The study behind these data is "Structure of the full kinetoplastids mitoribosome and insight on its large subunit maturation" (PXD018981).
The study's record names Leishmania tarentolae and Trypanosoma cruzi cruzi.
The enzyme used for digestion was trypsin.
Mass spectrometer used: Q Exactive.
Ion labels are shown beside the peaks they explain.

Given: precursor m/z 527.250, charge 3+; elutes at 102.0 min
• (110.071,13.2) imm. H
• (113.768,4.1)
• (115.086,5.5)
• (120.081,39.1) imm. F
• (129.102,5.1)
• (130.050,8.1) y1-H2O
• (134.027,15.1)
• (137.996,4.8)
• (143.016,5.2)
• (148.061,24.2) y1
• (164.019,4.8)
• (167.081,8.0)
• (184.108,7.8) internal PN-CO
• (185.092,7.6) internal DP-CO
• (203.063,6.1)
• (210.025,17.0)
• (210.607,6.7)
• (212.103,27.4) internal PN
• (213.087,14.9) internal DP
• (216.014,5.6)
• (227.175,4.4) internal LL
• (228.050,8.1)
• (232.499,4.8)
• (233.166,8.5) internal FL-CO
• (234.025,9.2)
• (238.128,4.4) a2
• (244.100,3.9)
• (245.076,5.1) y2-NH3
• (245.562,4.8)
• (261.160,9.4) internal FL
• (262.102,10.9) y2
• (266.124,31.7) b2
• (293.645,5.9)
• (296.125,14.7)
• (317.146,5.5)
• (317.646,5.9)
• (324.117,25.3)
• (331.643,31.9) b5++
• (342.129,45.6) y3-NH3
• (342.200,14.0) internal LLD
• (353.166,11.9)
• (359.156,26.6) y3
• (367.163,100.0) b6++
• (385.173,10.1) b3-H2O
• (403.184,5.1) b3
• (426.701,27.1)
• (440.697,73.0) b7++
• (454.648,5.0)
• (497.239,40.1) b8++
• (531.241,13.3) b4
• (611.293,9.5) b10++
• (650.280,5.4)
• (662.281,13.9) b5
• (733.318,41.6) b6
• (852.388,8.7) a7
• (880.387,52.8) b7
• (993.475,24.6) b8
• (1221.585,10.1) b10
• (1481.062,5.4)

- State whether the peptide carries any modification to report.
  No, none to report.

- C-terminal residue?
  The residue is glutamate (E).

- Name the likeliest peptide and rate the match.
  {"HQHQMAFLLDPNE": "secure"}

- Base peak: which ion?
  m/z: 367.163 | Ion: b6++ | Description: the first 6 residues (HQHQMA), charge 2+